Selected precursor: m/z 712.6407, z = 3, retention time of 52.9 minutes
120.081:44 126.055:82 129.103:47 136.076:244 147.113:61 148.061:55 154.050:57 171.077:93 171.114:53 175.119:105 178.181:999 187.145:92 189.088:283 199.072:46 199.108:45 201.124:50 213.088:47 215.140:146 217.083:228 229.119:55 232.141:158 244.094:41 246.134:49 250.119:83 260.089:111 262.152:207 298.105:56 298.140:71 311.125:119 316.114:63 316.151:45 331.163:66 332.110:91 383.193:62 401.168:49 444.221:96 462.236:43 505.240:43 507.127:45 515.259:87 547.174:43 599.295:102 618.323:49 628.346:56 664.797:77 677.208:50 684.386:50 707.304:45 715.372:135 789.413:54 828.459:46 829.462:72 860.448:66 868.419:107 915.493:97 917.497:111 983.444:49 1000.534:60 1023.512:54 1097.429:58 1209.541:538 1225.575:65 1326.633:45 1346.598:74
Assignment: SEDTDLEHPEDSYLQDSR
Certainty: 99%
Other contenders: none in contention
Modifications: none | Precursor error: +3.5 ppm | Organism: Mus musculus | Precursor neutral mass: 2134.900 Da
Fragment matches:
120.081 44 n/a
126.055 82 n/a
129.103 47 n/a
136.076 244 imm(Y)
147.113 61 n/a
148.061 55 n/a
154.050 57 n/a
171.077 93 n/a
171.114 53 n/a
175.119 105 y1
178.181 999 n/a
187.145 92 n/a
189.088 283 a2
199.072 46 b2-H2O
199.108 45 n/a
201.124 50 n/a
213.088 47 n/a
215.140 146 n/a
217.083 228 b2
229.119 55 n/a
232.141 158 n/a
244.094 41 n/a
246.134 49 n/a
250.119 83 n/a
260.089 111 n/a
262.152 207 y2
298.105 56 n/a
298.140 71 n/a
311.125 119 n/a
316.114 63 n/a
316.151 45 n/a
331.163 66 n/a
332.110 91 b3
383.193 62 n/a
401.168 49 n/a
444.221 96 n/a
462.236 43 n/a
505.240 43 y4
507.127 45 n/a
515.259 87 n/a
547.174 43 n/a
599.295 102 n/a
618.323 49 y5
628.346 56 n/a
664.797 77 y11-H2O^2+
677.208 50 n/a
684.386 50 n/a
707.304 45 n/a
715.372 135 n/a
789.413 54 n/a
828.459 46 n/a
829.462 72 n/a
860.448 66 n/a
868.419 107 y7
915.493 97 n/a
917.497 111 n/a
983.444 49 y8
1000.534 60 n/a
1023.512 54 n/a
1097.429 58 n/a
1209.541 538 y10
1225.575 65 n/a
1326.633 45 n/a
1346.598 74 y11

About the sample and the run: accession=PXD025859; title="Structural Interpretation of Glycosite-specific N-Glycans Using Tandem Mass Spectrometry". Conditions of this sample: organism: Mus musculus; material: brain; treatment: fucosidase. Protease: trypsin. Measured on Orbitrap Fusion Lumos (HCD).